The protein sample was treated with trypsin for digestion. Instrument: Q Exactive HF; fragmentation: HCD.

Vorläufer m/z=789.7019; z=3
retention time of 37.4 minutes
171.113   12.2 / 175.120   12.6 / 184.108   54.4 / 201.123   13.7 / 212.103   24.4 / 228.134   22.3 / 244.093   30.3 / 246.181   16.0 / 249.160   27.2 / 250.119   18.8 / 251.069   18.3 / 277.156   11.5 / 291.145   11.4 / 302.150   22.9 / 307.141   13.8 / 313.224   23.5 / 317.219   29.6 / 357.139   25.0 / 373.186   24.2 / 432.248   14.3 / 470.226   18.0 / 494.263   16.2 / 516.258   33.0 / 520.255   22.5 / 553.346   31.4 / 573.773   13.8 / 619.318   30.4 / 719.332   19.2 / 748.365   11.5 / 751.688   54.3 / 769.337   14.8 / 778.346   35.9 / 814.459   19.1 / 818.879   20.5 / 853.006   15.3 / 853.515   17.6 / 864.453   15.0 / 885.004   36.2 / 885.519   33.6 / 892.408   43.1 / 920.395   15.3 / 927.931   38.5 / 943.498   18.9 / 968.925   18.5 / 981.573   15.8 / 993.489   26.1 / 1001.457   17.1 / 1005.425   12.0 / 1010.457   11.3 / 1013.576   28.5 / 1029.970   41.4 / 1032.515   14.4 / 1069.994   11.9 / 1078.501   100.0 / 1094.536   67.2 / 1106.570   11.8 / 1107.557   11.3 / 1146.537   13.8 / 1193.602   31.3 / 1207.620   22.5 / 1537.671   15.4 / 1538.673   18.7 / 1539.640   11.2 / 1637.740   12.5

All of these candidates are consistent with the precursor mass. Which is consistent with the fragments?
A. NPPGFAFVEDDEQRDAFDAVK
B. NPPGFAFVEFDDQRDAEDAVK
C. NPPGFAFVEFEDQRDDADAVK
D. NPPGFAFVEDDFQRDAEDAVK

Candidate B: NPPGFAFVEFDDQRDAEDAVK. Match counts for b and y ions: 12 for A, 15 for B, 12 for C and 13 for D.

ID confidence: very strong, 99%
Identified fragments: 246.18 = y2, 317.22 = y3, 432.25 = y4, 516.26 = y9++, 1146.54 = y10, 573.77 = y10++, 1537.67 = y13, 769.34 = y13++, 818.88 = y14++, 892.41 = y15++, 927.93 = y16++, 1001.46 = y17++, 1029.97 = y18++, 1078.50 = y19++, 719.33 = y19+++, 751.69 = y20+++, 212.10 = b2, 1069.99 = y19-NH3++, 291.15 = b3-H2O, 184.11 = a2, 302.15 = int PGF, 373.19 = int PGFA, 520.26 = int PGFAF, 1538.67 = y13 isotope